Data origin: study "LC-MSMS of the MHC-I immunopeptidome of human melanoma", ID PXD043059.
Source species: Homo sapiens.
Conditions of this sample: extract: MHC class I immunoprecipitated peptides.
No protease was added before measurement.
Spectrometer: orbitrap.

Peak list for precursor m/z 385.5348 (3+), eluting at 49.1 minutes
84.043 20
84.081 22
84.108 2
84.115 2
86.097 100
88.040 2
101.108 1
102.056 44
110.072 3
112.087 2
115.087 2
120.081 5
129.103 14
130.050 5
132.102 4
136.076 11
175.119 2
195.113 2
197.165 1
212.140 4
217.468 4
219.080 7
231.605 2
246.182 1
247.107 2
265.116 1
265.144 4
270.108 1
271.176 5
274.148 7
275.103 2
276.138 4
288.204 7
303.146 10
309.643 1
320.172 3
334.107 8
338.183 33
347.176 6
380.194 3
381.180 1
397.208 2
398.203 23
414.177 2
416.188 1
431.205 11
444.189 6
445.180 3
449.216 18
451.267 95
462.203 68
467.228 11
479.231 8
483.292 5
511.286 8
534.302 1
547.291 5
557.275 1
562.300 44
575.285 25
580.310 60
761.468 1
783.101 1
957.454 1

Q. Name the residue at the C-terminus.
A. Leucine or isoleucine [L/I].

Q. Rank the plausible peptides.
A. KM(ox)ADIEYRL [99%]

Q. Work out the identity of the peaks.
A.
84.081,imm(K-NH3)
86.097,imm(L/I)
88.040,imm(D)
101.108,a_1
102.056,imm(E)
112.087,imm(R-NH3)
132.102,y_1
136.076,imm(Y)
212.140,b_2-CH4SO
219.080,M(ox)A internal
231.605,b_4^2
271.176,y_2-NH3
276.138,b_2
288.204,y_2
320.172,YR internal
334.107,M(ox)AD internal
347.176,b_3
398.203,b_4-CH4SO
431.205,EYR-H2O internal
444.189,b_4-H2O
445.180,b_4-NH3
449.216,EYR internal
451.267,y_3
462.203,b_4
511.286,b_5-CH4SO
547.291,a_5
557.275,b_5-H2O
562.300,y_4-H2O
575.285,b_5
580.310,y_4

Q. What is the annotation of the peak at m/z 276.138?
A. For m/z 276.138, the assignment is b_2: the first 2 residues (KM), charge 1+.

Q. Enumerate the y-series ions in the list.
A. y1, y2, y3 and y4.